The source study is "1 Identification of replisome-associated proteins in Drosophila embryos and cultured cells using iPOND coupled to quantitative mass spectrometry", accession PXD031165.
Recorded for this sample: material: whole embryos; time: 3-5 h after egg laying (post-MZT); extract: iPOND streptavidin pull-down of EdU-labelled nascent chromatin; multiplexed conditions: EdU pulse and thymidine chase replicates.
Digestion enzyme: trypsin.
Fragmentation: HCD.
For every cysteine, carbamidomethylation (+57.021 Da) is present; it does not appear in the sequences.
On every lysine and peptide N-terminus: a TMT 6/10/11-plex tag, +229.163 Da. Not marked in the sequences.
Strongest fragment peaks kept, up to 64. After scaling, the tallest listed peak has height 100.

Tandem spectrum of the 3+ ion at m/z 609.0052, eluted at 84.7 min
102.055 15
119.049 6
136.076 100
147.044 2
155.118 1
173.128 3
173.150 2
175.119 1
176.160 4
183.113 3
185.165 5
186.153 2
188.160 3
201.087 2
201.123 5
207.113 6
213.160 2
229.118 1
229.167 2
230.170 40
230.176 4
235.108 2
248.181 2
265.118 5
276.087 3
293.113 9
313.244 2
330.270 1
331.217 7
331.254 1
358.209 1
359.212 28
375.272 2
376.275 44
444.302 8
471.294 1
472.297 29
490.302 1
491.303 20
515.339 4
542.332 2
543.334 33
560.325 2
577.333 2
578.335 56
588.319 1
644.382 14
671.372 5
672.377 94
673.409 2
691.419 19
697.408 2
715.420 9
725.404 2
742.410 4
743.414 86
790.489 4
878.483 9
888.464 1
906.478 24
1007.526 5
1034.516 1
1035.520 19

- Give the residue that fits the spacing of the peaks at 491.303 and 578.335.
  Between the peaks lies a gap of 87.032, matching serine (S), for which the residue mass is 87.032.

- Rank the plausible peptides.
  EIAEAYEVLSDK (99%)

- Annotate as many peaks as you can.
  {"376.275": "y1", "491.303": "y2", "578.335": "y3", "691.419": "y4", "790.489": "y5", "359.212": "b1", "472.297": "b2", "543.334": "b3", "672.377": "b4", "743.414": "b5", "906.478": "b6", "1035.520": "b7", "560.325": "y3-H2O", "673.409": "y4-H2O", "725.404": "b5-H2O", "888.464": "b6-H2O", "331.217": "a1", "444.302": "a2", "515.339": "a3", "644.382": "a4", "715.420": "a5", "878.483": "a6", "1007.526": "a7", "173.128": "int LS-CO", "183.113": "int LS-H2O", "185.165": "int VL-CO", "201.087": "int AE", "201.123": "int LS", "207.113": "int AY-CO", "213.160": "int VL", "229.118": "int EV", "235.108": "int AY", "265.118": "int YE-CO", "293.113": "int YE", "102.055": "immonium E", "136.076": "immonium Y", "230.170": "intact tag"}